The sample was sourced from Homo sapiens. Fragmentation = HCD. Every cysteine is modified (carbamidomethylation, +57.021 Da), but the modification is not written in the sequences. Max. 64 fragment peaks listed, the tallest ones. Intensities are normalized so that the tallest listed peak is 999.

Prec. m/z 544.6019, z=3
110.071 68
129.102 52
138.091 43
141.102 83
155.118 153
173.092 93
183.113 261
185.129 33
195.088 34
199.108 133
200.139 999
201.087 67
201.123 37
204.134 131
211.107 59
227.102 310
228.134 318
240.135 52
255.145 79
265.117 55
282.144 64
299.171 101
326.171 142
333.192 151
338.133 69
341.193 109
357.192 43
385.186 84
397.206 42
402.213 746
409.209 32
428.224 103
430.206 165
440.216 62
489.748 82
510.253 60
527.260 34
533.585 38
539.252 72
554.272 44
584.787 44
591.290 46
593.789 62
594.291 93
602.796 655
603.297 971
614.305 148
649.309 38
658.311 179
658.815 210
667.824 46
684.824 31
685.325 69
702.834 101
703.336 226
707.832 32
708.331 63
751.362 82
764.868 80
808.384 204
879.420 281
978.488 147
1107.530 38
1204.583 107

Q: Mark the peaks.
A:
| m/z | ion |
|---|---|
| 204.134 | y2 |
| 341.193 | y3 |
| 428.224 | y4 |
| 614.305 | y5 |
| 751.362 | y6 |
| 808.384 | y7 |
| 879.420 | y8 |
| 440.216 | y8 2+ |
| 978.488 | y9 |
| 489.748 | y9 2+ |
| 1107.530 | y10 |
| 554.272 | y10 2+ |
| 702.834 | y13 2+ |
| 228.134 | b2 |
| 299.171 | b3 |
| 1204.583 | b11 |
| 602.796 | b11 2+ |
| 129.102 | y1-H2O |
| 658.311 | y12-H2O 2+ |
| 211.107 | b2-NH3 |
| 282.144 | b3-NH3 |
| 593.789 | b11-H2O 2+ |
| 200.139 | a2 |
| 173.092 | internal AE-CO |
| 185.129 | internal LA |
| 195.088 | internal GH |
| 199.108 | internal EP-CO |
| 201.087 | internal AE |
| 227.102 | internal EP |
| 326.171 | internal PEV |
| 397.206 | internal PEVA |
| 591.290 | internal PEVAGH |
| 110.071 | imm H |
| 603.297 | b11 2+ isotope |
| 658.815 | y12-H2O 2+ isotope |

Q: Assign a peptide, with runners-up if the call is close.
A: NLAEPEVAGHWSHGK [99%]